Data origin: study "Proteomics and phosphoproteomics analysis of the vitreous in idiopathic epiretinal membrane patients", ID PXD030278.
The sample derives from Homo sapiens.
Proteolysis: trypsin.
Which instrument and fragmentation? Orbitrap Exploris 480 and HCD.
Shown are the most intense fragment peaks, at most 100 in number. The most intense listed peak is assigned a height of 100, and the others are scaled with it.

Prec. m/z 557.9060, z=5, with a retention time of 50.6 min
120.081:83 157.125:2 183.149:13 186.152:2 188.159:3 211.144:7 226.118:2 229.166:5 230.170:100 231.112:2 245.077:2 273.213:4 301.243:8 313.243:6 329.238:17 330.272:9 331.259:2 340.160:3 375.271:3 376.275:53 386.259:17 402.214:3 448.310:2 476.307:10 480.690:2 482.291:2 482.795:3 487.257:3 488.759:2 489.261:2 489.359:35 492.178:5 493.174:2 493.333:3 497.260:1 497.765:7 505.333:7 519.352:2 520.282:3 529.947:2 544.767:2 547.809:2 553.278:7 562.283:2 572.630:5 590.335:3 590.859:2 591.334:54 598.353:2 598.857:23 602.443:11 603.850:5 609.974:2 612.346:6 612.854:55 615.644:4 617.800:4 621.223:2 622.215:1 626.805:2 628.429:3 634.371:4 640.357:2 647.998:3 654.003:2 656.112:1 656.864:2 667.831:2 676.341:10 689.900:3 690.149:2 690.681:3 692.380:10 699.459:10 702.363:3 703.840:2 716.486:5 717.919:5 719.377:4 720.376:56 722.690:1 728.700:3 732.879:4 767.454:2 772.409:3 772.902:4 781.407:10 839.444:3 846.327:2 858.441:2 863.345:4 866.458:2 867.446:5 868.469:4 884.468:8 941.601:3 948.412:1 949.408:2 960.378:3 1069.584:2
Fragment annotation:
  376.275 y1
  489.359 y2
  602.443 y3
  716.486 y4
  941.601 y6
  562.283 y7²⁺
  626.805 y8²⁺
  676.341 y9²⁺
  732.879 y10²⁺
  781.407 y11²⁺
  640.357 y12³⁺
  329.238 b1
  476.307 b2
  591.334 b3
  720.376 b4
  867.446 b5
  612.854 b6²⁺
  717.919 b8²⁺
  767.454 b9²⁺
  699.459 y4-NH3
  553.278 y7-H2O²⁺
  617.800 y8-H2O²⁺
  702.363 b4-H2O
  603.850 b6-H2O²⁺
  301.243 a1
  448.310 a2
  692.380 a4
  839.444 a5
  183.149 int(PL-CO)
  211.144 int(PL)
  226.118 int(PQ)
  245.077 int(DE)
  340.160 int(PQN)
  505.333 int(FK(+229.16))
  120.081 immonium F
  230.170 intact tag
Sequence: (+229.16)-VFDEFK(+229.16)PLVEEPQNLIK(+229.16) plus an iron(III) ion in place of three protons (+52.911 Da), site not determined [90%]
Taxon: Homo sapiens